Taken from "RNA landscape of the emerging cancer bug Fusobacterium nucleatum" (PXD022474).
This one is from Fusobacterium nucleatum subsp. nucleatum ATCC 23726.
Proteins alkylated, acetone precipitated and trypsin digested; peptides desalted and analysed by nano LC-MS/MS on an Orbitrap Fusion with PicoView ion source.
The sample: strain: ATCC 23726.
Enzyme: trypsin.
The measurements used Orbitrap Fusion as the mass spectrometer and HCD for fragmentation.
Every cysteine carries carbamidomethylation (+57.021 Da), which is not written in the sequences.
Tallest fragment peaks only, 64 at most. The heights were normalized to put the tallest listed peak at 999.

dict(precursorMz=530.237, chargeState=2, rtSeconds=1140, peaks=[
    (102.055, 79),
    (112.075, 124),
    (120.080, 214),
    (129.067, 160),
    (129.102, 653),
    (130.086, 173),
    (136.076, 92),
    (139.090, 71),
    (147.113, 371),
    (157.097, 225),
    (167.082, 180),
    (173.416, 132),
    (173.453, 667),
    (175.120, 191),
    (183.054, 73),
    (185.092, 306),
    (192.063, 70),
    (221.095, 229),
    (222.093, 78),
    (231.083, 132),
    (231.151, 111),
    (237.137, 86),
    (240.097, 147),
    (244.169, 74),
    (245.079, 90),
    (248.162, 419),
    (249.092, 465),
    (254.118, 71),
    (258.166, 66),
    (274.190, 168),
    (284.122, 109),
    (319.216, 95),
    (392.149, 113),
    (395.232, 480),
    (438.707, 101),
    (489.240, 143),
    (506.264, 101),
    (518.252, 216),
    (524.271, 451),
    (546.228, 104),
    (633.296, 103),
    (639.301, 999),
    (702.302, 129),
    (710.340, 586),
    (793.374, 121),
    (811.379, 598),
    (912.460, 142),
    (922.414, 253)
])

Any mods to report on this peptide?
Yes, modified as follows: oxidation on M1 and deamidation on N5.

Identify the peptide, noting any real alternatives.
- M[Oxidation]TTAN[Deamidated]EFTK, probability 99%

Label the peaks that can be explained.
y5 (639.30), y1-H2O (129.10), y7 (811.38), y6 (710.34), y3 (395.23), b2 (249.09), y4 (524.27), y2 (248.16), y1 (147.11), b2-CH4SO (185.09), a2 (221.10), imm(F) (120.08), y1-NH3 (130.09), b2-H2O (231.08), y7-H2O (793.37), N[Deamidated]EF internal (392.15), y4-H2O (506.26), N[Deamidated]E internal (245.08), imm(E) (102.06)

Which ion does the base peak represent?
m/z 639.301 is labelled y5, which refers to the last 5 residues (NEFTK), charge 1+.